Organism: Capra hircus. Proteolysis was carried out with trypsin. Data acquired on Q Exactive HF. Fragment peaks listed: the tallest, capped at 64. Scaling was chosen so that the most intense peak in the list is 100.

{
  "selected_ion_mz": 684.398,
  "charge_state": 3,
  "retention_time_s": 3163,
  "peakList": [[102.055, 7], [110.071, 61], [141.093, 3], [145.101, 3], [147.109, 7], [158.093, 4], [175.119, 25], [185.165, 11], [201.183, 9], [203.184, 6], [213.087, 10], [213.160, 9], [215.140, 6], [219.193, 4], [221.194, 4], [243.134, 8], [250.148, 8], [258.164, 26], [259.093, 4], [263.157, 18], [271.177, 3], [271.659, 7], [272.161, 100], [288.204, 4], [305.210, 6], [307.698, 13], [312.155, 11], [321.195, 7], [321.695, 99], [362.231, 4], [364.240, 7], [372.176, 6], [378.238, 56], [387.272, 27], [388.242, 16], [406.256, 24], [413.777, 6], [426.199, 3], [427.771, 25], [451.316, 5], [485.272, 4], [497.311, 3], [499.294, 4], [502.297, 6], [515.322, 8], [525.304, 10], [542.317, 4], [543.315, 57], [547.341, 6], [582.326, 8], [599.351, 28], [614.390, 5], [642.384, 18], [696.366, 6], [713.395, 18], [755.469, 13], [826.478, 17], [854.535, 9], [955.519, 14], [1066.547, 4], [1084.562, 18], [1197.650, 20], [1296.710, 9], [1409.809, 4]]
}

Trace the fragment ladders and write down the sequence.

Precursor neutral mass is 2050.172 Da (m/z 684.398, charge state 3+).

y-ion series, C-terminus onward, starting at 19.018 (water plus a proton):
y1 175.119: +156.101 = R
y2 288.204: +113.085 = L/I
y3 387.272: +99.068 = V
y4 502.297: +115.025 = D
y5 599.351: +97.054 = P
y6 713.395: +114.044 = N
y7 826.478: +113.083 = L/I
y8 955.519: +129.041 = E
y9 1084.562: +129.043 = E
y10 1197.650: +113.088 = L/I
y11 1296.710: +99.060 = V
y12 1409.809: +113.099 = L/I
Spacing between the final y ion and MH+: 641.37 = residues not identified by this step

b series, reading in from the N-terminus, initial value a proton (1.007):
b1 406.256: +405.249 = T with the terminal +304.21
b2 543.315: +137.059 = H
b3 642.384: +99.069 = V
b4 755.469: +113.085 = L/I
b5 854.535: +99.066 = V

The peptide comes out as [iTRAQ8plex]-THVLVLEELNPDVLR, calculated mass 2050.173 Da. The steps do not tell L from I, so the letters chosen there are not shown by the ladders.

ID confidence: 99%
Peak annotations:
immonium E: 102.06
immonium H: 110.07
y1-NH3+: 158.09
y1+: 175.12
VL-CO internal: 185.17
PD internal: 213.09
VL internal: 213.16
LE-CO internal: 215.14
LE internal: 243.13
EE internal: 259.09
b2-H2O++: 263.16
y2-NH3+: 271.18
b2++: 272.16
y2+: 288.20
whole tag: 305.21
PDV internal: 312.16
b3++: 321.70
LEE internal: 372.18
b4++: 378.24
y3+: 387.27
b1+: 406.26
NPDV internal: 426.20
b5++: 427.77
y4-NH3+: 485.27
y4+: 502.30
a2+: 515.32
b2-H2O+: 525.30
b2+: 543.32
y5-NH3+: 582.33
y5+: 599.35
a3+: 614.39
b3+: 642.38
y6-NH3+: 696.37
y6+: 713.40
b4+: 755.47
y7+: 826.48
b5+: 854.54
y8+: 955.52
y9-H2O+: 1066.55
y9+: 1084.56
y10+: 1197.65
y11+: 1296.71
y12+: 1409.81